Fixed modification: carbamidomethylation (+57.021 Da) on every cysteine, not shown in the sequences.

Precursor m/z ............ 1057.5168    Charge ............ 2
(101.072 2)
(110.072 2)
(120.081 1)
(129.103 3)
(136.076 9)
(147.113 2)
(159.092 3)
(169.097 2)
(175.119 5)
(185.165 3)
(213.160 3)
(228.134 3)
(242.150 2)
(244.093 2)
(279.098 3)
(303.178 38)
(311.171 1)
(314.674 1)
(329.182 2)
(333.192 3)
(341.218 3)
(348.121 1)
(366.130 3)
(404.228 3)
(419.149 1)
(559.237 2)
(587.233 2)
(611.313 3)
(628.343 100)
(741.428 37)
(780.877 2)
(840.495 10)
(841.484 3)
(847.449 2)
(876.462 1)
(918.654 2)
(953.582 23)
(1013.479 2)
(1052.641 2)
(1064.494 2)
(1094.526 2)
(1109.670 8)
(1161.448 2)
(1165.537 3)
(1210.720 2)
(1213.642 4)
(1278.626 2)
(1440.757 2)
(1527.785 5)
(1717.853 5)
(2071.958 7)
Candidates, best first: {"DDLGGESDDTGVLVIPLDQR": "very high, 99%"}
Mods: none; Formula: C88H144N24O36; Calculated mass: 2113.0175 Da; Intensity explained: 74%; Cleavages seen: 11 of 19; From protein: Sodium stibogluconate resistance protein (Tb07.27E10.660, Q57ZF5); Measured neutral mass: 2113.019 Da; Specificity: one end was not made by the enzyme
Assigned peaks: 628.343: y5 | 303.178: y2 | 741.428: y6 | 953.582: y8 | 840.495: y7 | 1109.670: y10 | 175.119: y1 | 611.313: y5-NH3 | 213.160: internal-VL | 228.134: internal-LGG | 185.165: internal-VL-CO | 101.072: immonium Q | 1052.641: y9 | 587.233: b6 | 244.093: internal-DQ | 1161.448: b12 | 559.237: a6 | 1440.757: y13 | 1210.720: y11

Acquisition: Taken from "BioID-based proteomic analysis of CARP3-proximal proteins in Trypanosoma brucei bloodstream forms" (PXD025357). The sample was prepared from Trypanosoma brucei. The sample: material: cells; time: bloodstream form. The protein sample was treated with trypsin for digestion. Acquisition was done on Q Exactive. Processing: isotope clusters collapsed and converted to charge 1; other peaks left as measured.